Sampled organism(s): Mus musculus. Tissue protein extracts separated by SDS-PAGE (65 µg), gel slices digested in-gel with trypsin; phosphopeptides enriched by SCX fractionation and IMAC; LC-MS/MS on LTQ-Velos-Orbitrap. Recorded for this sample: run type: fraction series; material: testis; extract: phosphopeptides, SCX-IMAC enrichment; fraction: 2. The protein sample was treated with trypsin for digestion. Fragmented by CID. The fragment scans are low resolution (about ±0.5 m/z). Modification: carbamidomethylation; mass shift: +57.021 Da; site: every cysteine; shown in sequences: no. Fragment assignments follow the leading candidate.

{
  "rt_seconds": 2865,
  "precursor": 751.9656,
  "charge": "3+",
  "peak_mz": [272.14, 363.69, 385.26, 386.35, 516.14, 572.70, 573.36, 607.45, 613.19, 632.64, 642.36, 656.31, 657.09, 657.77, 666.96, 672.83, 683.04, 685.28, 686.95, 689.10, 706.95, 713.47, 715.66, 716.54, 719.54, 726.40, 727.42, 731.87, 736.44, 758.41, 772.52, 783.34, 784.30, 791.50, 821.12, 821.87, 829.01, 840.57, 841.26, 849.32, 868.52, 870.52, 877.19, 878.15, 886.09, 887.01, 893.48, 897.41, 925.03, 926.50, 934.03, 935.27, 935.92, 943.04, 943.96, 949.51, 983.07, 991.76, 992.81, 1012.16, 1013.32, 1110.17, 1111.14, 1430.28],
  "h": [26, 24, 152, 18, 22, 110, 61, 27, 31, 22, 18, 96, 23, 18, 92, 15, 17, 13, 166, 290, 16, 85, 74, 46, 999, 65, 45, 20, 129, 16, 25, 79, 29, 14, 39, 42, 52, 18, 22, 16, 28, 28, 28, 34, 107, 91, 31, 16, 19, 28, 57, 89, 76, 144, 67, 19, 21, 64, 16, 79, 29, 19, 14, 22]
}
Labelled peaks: 272.14 [y2 +PR], 385.26 [y3 +L], 516.14 [y4 +M], 726.40 [y6 +PL], 363.69 [y6²⁺], 893.48 [y7 +S[Phospho]], 572.70 [y10²⁺ +PPG], 656.31 [y11²⁺ +S[Phospho]], 736.44 [y12²⁺ +C], 613.19 [b5], 783.34 [b7 +GL], 935.27 [b16²⁺], 949.51 [y9-H3PO4], 607.45 [y11-H3PO4²⁺], 772.52 [y14-H3PO4²⁺], 685.28 [b7-H3PO4], 632.64 [b12-H3PO4²⁺], 715.66 [b13-H3PO4²⁺], 886.09 [b16-H3PO4²⁺], 943.04 [b17-H3PO4²⁺], 719.54 [p-H3PO4³⁺], 386.35 [y3 iso1], 784.30 [b7 iso1]
Sequences that fit:
#1 RSS[Phospho]DSGLCS[Phospho]PPGS[Phospho]PLMLPR (0.40)
#2 RS[Phospho]SDSGLCS[Phospho]PPGS[Phospho]PLMLPR (0.35)
#3 RSSDS[Phospho]GLCS[Phospho]PPGS[Phospho]PLMLPR (0.25)
Source protein: Mitogen-activated protein kinase kinase kinase 21 (Map3k21, Q8VDG6) | Protein positions: 519-537 | Taxon: Mus musculus | Neutral mass: 2252.875 Da